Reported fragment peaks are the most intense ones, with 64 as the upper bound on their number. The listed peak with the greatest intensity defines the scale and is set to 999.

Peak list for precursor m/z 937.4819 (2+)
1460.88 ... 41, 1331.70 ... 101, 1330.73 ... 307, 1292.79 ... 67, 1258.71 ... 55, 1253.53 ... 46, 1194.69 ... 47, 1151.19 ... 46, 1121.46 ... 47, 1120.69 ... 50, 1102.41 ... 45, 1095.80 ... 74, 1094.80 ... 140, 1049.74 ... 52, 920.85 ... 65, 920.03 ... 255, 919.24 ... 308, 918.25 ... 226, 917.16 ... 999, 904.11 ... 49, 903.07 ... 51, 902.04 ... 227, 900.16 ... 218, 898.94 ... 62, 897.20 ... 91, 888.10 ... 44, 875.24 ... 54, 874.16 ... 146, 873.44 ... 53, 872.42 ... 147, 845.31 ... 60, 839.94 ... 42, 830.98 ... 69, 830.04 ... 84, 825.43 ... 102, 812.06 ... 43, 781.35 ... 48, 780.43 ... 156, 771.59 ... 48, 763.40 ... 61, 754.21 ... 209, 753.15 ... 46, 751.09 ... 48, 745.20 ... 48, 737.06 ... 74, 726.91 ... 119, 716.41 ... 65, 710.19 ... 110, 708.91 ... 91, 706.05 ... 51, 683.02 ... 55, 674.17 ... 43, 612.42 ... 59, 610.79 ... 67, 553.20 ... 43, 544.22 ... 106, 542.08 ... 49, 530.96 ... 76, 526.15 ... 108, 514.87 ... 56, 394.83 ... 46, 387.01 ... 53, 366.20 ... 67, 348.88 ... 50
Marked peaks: 366.20 = y(3) +TVM[Oxidation]; 780.43 = y(7); 1120.69 = y(10) +AIR; 1330.73 = y(12) +PI; 544.22 = b(5); 754.21 = b(7) +PI; 825.43 = b(8) +A; 1094.80 = b(10) +IR; 1292.79 = b(12) +PT; 526.15 = b(5)-H2O; 781.35 = y(7) M+1; 1095.80 = b(10) M+1; 1331.70 = y(12) M+1
ID: TELAEPIAIRPTSETVM[Oxidation] - 85%; alternatively something else - 15%
Theoretical neutral mass: 1872.9503 Da
Bonds covered: 6 of 16
Protein match: Bifunctional glutamate/proline--tRNA ligase (EPRS1, P07814)
Protein positions: 1110-1126
Taxon: Homo sapiens
Observed mass: 1872.949 Da
Cleavage: one end was not made by the enzyme
Order not shown by the fragments: T1-E5, P6-I7, I9-R10, P11-T12, S13-E14, T15-M17

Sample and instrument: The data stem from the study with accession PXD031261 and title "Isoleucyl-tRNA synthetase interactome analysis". Species: Homo sapiens. Recorded for this sample: strain: HEK293T; material: cells; extract: anti-Flag affinity purification eluate, in-gel tryptic digest. The digest was prepared with trypsin. Run on Orbitrap Fusion Lumos, fragmented with CID. MS2 resolution: low (0.5 m/z tolerance).